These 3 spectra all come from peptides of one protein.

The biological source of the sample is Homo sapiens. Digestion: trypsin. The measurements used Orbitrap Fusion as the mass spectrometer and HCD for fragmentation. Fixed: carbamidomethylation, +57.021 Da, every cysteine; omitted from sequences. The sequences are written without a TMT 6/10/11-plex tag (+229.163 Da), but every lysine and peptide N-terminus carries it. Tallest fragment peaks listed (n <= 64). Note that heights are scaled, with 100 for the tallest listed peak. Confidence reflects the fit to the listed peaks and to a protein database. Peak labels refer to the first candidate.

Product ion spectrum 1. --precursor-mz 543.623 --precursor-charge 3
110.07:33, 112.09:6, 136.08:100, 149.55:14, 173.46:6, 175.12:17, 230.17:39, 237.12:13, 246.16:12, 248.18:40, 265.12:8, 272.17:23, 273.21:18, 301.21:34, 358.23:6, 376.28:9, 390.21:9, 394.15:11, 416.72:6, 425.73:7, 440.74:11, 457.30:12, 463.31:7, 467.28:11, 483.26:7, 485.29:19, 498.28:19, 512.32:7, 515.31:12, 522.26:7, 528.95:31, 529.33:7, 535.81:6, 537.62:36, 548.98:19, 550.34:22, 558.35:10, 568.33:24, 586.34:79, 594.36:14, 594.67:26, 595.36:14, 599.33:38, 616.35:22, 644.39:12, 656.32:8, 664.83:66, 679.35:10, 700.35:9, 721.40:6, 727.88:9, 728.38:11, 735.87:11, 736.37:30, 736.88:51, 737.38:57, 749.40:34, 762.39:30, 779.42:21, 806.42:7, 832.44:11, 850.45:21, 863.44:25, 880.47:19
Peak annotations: 175.12 = y1 +R | 272.17 = y2 +P | 515.31 = y4 +SR | 616.35 = y5 +T | 779.42 = y6 +Y | 390.21 = y6 2+ | 880.47 = y7 +T | 440.74 = y7 2+ | 522.26 = y8 2+ +Y | 664.83 = y11 2+ +PST | 301.21 = b1 +A | 485.29 = b3 +PS | 586.34 = b4 +T | 749.40 = b5 +Y | 850.45 = b6 +T | 679.35 = b10 2+ | 727.88 = b11 2+ +P | 498.28 = y4-NH3 | 599.33 = y5-NH3 | 762.39 = y6-NH3 | 863.44 = y7-NH3 | 656.32 = y11-NH3 2+ | 467.28 = b3-H2O | 568.33 = b4-H2O | 832.44 = b6-H2O | 273.21 = a1 | 457.30 = a3 | 558.35 = a4 | 537.62 = precursor-H2O 3+ | 237.12 = internal TY-CO | 265.12 = internal TY | 112.09 = immonium R-NH3 | 136.08 = immonium Y | 230.17 = whole tag | 728.38 = b11 2+ isotope
Best candidate: APSTYTYTSRPR
Match probability: 0.99

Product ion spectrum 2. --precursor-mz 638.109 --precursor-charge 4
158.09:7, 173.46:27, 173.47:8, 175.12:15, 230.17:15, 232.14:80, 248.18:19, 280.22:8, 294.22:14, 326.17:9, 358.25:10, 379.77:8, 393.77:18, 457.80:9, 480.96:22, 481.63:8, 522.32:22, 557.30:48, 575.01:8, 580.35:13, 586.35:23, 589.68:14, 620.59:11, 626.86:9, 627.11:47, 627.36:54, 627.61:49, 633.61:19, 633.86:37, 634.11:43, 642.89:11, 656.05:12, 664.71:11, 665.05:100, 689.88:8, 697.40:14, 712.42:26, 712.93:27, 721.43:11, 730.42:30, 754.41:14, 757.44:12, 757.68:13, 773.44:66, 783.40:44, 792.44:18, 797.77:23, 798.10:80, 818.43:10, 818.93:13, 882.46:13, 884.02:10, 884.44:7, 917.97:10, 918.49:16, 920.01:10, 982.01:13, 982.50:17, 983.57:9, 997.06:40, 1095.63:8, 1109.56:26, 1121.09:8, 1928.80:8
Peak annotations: 175.12 = y1 +R | 232.14 = y2 +G | 557.30 = y5 +PVE | 783.40 = y7 +PE | 884.44 = y8 +T | 1109.56 = y10 +PQ | 689.88 = y12 2+ +LR | 818.43 = y14 2+ +EQ | 882.46 = y15 2+ +Q | 917.97 = y16 2+ +A | 982.01 = y17 2+ +Q | 294.22 = b1 2+ +K | 358.25 = b2 2+ +Q | 393.77 = b3 2+ +A | 457.80 = b4 2+ +Q | 522.32 = b5 2+ +E | 586.35 = b6 2+ +Q | 642.89 = b7 2+ +L | 480.96 = b8 3+ +R | 884.02 = b11 2+ +PQT | 589.68 = b11 3+ | 997.06 = b13 2+ +PE | 665.05 = b13 3+ | 697.40 = b14 3+ +P | 730.42 = b15 3+ +V | 773.44 = b16 3+ +E | 792.44 = b17 3+ +G | 158.09 = y1-NH3 | 712.42 = b8-NH3 2+ | 633.61 = precursor-H2O 4+ | 633.86 = precursor-NH3 4+ | 326.17 = internal EPV | 230.17 = whole tag | 634.11 = precursor-NH3 4+ isotope | 712.93 = b8-NH3 2+ isotope | 818.93 = y14 2+ isotope | 982.50 = y17 2+ isotope
Best candidate: KQAQEQLRPQTPEPVEGR
Match probability: 0.99

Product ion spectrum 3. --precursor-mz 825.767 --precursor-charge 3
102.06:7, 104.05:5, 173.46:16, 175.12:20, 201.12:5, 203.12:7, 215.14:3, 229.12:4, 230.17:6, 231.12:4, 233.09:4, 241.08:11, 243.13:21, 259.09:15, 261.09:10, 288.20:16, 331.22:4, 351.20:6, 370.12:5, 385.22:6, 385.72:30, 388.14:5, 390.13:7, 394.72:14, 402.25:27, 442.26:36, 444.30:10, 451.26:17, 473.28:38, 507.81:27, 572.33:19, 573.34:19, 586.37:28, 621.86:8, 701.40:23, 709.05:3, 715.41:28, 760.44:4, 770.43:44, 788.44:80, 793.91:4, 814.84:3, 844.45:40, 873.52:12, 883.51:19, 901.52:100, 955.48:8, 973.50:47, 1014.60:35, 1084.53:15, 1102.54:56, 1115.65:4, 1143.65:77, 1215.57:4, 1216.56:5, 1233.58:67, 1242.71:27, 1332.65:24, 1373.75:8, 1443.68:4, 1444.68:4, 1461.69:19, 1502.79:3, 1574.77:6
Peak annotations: 175.12 = y1 +R | 288.20 = y2 +L | 402.25 = y3 +N | 473.28 = y4 +A | 586.37 = y5 +L | 715.41 = y6 +E | 844.45 = y7 +E | 973.50 = y8 +E | 1102.54 = y9 +E | 1233.58 = y10 +M | 1332.65 = y11 +V | 1461.69 = y12 +E | 1574.77 = y13 +L | 331.22 = b1 +T | 444.30 = b2 +I | 573.34 = b3 +E | 701.40 = b4 +Q | 788.44 = b5 +S | 901.52 = b6 +L | 1014.60 = b7 +L | 1143.65 = b8 +E | 1242.71 = b9 +V | 1373.75 = b10 +M | 1502.79 = b11 +E | 385.22 = y3-NH3 | 955.48 = y8-H2O | 1084.53 = y9-H2O | 1215.57 = y10-H2O | 1216.56 = y10-NH3 | 1443.68 = y12-H2O | 770.43 = b5-H2O | 883.51 = b6-H2O | 760.44 = a5 | 873.52 = a6 | 1115.65 = a8 | 201.12 = internal SL | 203.12 = internal VM-CO | 215.14 = internal IE-CO | 229.12 = internal EV | 231.12 = internal VM | 233.09 = internal ME-CO | 241.08 = internal EE-H2O | 243.13 = internal IE | 259.09 = internal EE | 261.09 = internal ME | 370.12 = internal EEE-H2O | 388.14 = internal EEE | 390.13 = internal MEE | 102.06 = immonium E | 104.05 = immonium M | 230.17 = whole tag | 1444.68 = y12-H2O isotope
Best candidate: TIEQSLLEVMEEEELANLR
Match probability: 0.99

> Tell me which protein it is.
Radial spoke head protein 3 homolog (RSPH3, Q86UC2).

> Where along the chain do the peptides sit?
APSTYTYTSRPR (154-165), KQAQEQLRPQTPEPVEGR (233-250), TIEQSLLEVMEEEELANLR (325-343).

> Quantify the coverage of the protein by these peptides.
49 of its 560 residues (9%).